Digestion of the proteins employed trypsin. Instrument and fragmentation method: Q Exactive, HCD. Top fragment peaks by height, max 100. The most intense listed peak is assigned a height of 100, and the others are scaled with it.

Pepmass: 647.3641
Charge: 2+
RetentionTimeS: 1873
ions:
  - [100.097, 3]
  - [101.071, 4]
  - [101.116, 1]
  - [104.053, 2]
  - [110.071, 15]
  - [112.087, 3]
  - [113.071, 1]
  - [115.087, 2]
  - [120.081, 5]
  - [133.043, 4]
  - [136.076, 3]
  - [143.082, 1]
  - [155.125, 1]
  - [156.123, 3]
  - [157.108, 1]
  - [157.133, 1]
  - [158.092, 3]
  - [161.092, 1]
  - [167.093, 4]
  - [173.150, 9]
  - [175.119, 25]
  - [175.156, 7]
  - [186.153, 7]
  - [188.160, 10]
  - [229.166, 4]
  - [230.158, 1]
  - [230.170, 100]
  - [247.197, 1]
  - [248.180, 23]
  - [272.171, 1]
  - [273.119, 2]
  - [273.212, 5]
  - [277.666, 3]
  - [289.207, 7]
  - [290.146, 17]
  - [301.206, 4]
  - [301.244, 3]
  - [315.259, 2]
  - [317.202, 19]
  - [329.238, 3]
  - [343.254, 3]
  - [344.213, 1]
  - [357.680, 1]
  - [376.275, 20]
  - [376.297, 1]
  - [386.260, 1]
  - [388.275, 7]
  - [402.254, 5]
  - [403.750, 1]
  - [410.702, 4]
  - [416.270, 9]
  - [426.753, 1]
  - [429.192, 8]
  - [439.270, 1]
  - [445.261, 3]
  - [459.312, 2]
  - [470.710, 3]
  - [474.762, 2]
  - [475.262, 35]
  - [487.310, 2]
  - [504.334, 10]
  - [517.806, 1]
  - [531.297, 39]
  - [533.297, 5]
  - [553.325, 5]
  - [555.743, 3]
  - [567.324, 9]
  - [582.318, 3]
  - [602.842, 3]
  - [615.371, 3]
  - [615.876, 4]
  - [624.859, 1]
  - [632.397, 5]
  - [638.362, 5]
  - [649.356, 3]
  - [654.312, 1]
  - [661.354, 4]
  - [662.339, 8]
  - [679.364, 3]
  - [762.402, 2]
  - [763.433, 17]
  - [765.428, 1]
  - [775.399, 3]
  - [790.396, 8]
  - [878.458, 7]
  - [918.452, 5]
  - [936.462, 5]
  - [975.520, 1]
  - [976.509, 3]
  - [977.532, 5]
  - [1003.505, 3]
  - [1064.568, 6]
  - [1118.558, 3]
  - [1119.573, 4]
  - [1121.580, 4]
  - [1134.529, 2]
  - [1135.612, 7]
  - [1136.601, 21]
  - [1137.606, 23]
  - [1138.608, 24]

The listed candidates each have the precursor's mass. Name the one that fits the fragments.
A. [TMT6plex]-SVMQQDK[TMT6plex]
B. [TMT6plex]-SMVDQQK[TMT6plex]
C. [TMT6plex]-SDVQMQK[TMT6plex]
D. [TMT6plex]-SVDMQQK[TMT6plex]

Candidate D: [TMT6plex]-SVDMQQK[TMT6plex]. Matched b and y ions per candidate: 6 for A, 8 for B, 8 for C and 12 for D.

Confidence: very strong, 99%
Fragment ions: 376.275 y1, 504.334 y2, 632.397 y3, 763.433 y4, 878.458 y5, 977.532 y6, 317.202 b1, 416.270 b2, 531.297 b3, 662.339 b4, 790.396 b5, 918.452 b6, 487.310 y2-NH3, 615.371 y3-NH3, 289.207 a1, 388.275 a2, 762.402 a5, 638.362 prec-H2O 2+, 101.071 Q immonium, 104.053 M immonium, 230.170 tag ion